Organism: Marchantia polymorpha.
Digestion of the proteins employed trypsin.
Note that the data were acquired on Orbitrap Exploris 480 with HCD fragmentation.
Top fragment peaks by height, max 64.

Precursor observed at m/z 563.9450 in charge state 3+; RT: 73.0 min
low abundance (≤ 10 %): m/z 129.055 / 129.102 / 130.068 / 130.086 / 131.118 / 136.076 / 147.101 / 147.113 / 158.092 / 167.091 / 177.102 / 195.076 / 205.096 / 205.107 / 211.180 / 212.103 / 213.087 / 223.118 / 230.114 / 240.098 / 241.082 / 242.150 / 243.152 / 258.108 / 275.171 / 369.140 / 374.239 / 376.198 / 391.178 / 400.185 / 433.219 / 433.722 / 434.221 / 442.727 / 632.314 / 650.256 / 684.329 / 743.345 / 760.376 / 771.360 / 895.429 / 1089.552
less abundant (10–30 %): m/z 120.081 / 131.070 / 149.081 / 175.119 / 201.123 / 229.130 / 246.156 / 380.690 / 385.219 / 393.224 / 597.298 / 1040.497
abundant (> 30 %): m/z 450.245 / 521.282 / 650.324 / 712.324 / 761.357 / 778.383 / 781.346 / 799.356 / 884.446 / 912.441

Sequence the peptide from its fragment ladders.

With a charge of 3+, the precursor at m/z 563.9450 amounts to 1688.813 Da as a neutral molecule.

Stepping through the y ions from the C-terminus, beginning from water plus a proton (19.018):
y1 175.119: +156.101 = R
y2 246.156: +71.037 = A
y3 393.224: +147.068 = F
y4 450.245: +57.021 = G
y5 521.282: +71.037 = A
y6 650.324: +129.042 = E
y7 778.383: +128.059 = Q
Intact peptide (MH+) less the final y ion: 911.44 = a stretch of undetermined residues

The b series goes from the N-terminus, and its starting value is a proton (1.007):
b? 385.219: +384.212 = a stretch of undetermined residues
b? 597.298: +212.079 = perhaps D + P (order unknown)
b? 712.324: +115.026 = D
b? 799.356: +87.032 = S
b? 912.441: +113.085 = L/I
b? 1040.497: +128.056 = Q

Combined: [gap 384.212][gap 212.079]DSLQEAGFAR. These steps give only the mass of each gap. Leu and Ile weigh the same, so both are written L.

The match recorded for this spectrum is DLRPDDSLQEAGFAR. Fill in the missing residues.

384.212 = DLR (calculated 384.212)
212.079 = PD (calculated 212.080)
Calculated mass 1688.812 Da; observed 1688.813 Da.

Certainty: firm, 99%
Fragment annotation: b(7) (799.356), y(5) (521.282), y(6) (650.324), y(4) (450.245), b(6) (712.324), y(7) (778.383), b(8) (912.441), b(7)-H2O (781.346), y(7)-NH3 (761.357), a(8) (884.446), y(7)-H2O++ (380.690), y(1) (175.119), Imm-F (120.081), b(5) (597.298), a(2) (201.123), y(2) (246.156), b(3) (385.219), y(3) (393.224), b(9) (1040.497), y(2)-NH3 (229.130), y(6)-H2O (632.314), internal-QE (258.108), b(7)++ (400.185), a(7) (771.360), a(6) (684.329), internal-QE-H2O (240.098), internal-PD (213.087), b(7)-H2O++ (391.178), y(1)-NH3 (158.092), y(4)-NH3 (433.219), internal-GF-CO (177.102), internal-LQ (242.150), y(7)-H2O (760.376), internal-QE-CO (230.114), y(3)-NH3 (376.198), internal-GF (205.096)